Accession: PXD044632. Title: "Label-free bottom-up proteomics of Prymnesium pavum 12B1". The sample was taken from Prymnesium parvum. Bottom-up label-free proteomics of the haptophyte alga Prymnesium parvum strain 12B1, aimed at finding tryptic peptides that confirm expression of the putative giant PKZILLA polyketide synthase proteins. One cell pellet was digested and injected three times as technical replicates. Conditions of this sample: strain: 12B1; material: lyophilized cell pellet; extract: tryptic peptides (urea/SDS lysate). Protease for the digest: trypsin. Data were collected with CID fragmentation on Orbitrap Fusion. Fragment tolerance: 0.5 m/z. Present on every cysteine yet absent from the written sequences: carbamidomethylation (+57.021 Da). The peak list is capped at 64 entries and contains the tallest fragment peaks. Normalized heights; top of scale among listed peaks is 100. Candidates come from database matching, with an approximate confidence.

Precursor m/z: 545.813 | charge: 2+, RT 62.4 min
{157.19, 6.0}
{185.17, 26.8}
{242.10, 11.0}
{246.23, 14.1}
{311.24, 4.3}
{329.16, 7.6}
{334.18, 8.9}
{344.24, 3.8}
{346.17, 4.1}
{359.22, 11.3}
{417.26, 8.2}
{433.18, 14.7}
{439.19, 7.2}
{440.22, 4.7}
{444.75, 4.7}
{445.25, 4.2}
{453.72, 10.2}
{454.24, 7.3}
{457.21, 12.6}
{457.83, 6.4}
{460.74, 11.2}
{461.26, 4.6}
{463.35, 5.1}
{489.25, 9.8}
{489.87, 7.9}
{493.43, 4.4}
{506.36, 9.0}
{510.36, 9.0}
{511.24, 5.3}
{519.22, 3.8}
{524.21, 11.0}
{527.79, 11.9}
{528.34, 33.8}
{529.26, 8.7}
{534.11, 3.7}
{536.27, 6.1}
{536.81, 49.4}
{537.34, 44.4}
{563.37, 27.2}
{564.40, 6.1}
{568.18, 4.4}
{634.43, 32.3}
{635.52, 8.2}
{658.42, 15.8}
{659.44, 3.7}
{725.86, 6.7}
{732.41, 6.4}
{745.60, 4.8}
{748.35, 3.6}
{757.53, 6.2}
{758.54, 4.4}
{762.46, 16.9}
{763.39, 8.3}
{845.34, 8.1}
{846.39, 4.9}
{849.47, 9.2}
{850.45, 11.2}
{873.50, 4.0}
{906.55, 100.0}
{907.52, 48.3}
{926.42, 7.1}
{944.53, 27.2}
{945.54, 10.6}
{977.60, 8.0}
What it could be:
#1 LAGSQAGFLVK	very high, 99%
PTMs: none
Molecular formula: C50H83N13O14
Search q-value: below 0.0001
Organism: Prymnesium parvum
Precursor neutral mass: 1089.611 Da
Order not shown by the fragments: none
Ion assignments: y2+ +VK = 246.23 | y3+ +L = 359.22 | y4+ +F = 506.36 | y5+ +G = 563.37 | y6+ +A = 634.43 | y7+ +Q = 762.46 | y8+ +S = 849.47 | y9+ +G = 906.55 | y9++ = 453.72 | y10+ +A = 977.60 | b2+ +LA = 185.17 | b3+ +G = 242.10 | b4+ +S = 329.16 | b5+ +Q = 457.21 | b6+ +A = 528.34 | b8+ +GF = 732.41 | b9+ +L = 845.34 | b10+ +V = 944.53 | b4-H2O+ = 311.24 | b5-H2O+ = 439.19 | b6-H2O+ = 510.36 | b7-NH3+ = 568.18 | b10-H2O+ = 926.42 | a2+ = 157.19 | y10++ or y4-NH3+ = 489.25 | precursor-H2O++ = 536.81 | b6+ isotope = 529.26 | y5+ isotope = 564.40 | y6+ isotope = 635.52 | y7+ isotope = 763.39 | b9+ isotope = 846.39 | y9+ isotope = 907.52 | b10+ isotope = 945.54